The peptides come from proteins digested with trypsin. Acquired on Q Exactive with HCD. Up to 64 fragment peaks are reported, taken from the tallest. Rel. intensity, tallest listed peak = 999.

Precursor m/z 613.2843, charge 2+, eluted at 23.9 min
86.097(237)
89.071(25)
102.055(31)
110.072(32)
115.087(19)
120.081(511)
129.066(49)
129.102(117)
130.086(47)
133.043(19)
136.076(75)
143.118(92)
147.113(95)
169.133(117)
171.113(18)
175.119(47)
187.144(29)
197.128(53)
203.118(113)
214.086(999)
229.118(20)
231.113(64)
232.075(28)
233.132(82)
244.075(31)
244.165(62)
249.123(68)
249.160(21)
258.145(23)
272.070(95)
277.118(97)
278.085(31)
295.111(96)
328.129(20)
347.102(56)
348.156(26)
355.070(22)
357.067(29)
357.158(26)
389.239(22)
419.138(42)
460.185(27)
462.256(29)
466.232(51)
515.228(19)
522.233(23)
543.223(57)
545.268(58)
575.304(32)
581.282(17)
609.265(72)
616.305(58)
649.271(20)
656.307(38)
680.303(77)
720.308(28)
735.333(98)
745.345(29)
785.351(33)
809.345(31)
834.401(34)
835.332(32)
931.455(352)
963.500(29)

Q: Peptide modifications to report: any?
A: Yes, the peptide carries oxidation on M2 and carbamidomethylation on C5.

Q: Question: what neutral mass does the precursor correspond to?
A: Using (m/z − 1.00728) × 2, the mass is 1224.554 Da.

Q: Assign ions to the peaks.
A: 147.113 is y(1); 389.239 is y(3); 575.304 is y(5); 735.333 is y(6); 834.401 is y(7); 931.455 is y(8); 466.232 is y(8)++; 295.111 is b(2); 129.102 is y(1)-H2O; 130.086 is y(1)-NH3; 258.145 is y(2)-H2O; 231.113 is b(2)-CH4SO; 581.282 is prec-CH4SO++; 347.102 is internal C[+57.0215]GE; 357.158 is internal PVC[+57.0215]; 460.185 is internal C[+57.0215]GEL; 543.223 is internal PVC[+57.0215]GE; 656.307 is internal PVC[+57.0215]GEL; 86.097 is imm(L/I); 102.055 is imm(E); 120.081 is imm(F); 133.043 is imm(C(cam))

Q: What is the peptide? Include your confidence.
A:
1) FM[+15.9949]PVC[+57.0215]GELEK [0.99]

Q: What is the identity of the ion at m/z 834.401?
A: m/z 834.401 is due to y(7), that is, the last 7 residues (VCGELEK), charge 1+.

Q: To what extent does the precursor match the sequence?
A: Using the theoretical m/z of 613.2832, one obtains an error of +1.8 ppm.

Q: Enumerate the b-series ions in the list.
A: b2.

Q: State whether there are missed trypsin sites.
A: Missed cleavages: none.